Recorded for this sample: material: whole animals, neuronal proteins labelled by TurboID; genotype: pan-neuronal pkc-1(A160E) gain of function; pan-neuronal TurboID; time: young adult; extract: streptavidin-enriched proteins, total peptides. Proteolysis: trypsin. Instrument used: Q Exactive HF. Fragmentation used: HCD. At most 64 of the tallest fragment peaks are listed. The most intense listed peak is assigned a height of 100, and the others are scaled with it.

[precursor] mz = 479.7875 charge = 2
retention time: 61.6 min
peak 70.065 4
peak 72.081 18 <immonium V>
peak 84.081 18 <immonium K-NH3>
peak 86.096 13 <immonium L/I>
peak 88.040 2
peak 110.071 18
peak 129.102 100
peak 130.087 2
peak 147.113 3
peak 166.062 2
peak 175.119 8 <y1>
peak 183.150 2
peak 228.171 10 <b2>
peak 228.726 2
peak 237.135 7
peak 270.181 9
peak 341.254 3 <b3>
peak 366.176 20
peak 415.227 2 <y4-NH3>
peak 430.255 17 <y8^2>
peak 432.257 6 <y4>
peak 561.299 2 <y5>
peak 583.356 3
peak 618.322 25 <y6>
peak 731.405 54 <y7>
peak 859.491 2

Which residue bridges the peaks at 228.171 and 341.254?
The gap equals 113.083 and corresponds to leucine or isoleucine (L/I), which has a residue mass of 113.084.

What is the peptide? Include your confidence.
- VKLGESAVR (prob. 99%)

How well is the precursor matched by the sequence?
The error is -0.3 ppm relative to the theoretical m/z of 479.7876.